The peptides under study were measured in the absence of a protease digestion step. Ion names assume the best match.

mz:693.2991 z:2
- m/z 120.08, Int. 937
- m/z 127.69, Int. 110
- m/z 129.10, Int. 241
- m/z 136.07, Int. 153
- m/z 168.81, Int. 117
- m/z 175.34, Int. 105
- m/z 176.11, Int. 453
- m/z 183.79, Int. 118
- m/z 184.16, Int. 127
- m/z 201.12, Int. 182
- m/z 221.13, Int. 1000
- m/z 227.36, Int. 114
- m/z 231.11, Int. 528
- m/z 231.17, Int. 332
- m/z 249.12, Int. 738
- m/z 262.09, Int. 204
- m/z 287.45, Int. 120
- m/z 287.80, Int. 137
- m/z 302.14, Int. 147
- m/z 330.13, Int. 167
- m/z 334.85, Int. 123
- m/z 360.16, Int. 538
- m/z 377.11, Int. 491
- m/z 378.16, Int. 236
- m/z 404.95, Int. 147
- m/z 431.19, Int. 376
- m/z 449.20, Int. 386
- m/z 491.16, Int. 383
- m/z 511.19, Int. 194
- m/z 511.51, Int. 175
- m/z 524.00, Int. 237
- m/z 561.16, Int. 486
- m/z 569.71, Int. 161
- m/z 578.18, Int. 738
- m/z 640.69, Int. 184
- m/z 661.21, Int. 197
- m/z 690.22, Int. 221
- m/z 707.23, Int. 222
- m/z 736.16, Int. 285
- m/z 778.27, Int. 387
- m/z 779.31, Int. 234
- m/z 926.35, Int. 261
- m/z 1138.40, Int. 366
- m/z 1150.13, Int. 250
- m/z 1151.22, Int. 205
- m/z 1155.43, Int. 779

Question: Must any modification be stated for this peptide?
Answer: Yes, record oxidation on M8.

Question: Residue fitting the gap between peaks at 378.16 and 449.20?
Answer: Observed difference: 71.04. Matching residue: alanine (A). Residue mass: 71.04.

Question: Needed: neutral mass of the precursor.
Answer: That works out to 1384.584 Da: (m/z − 1.00728) × 2.

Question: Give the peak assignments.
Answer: y(2) +LV 231.17; b(2) +FT 249.12; b(3) +E 378.16; b(4) +A 449.20; b(7) +ESN 779.31; b(8) +M[Oxidation] 926.35; b(10) +ND 1155.43; b(2)-H2O 231.11; b(3)-H2O 360.16; b(4)-H2O 431.19; b(10)-NH3 1138.40; a(2) 221.13; internal NM[Oxidation] 262.09; internal TEA 302.14; internal EAE 330.13; internal M[Oxidation]ND 377.11; internal NM[Oxidation]ND 491.16; immonium F 120.08

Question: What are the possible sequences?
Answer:
#1 FTEAESNM[Oxidation]NDLV (confident, 99%)

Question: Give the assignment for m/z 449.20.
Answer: m/z 449.20: b(4), the first 4 residues (FTEA), charge 1+.

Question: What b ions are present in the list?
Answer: b2, b3, b4, b7, b8 and b10.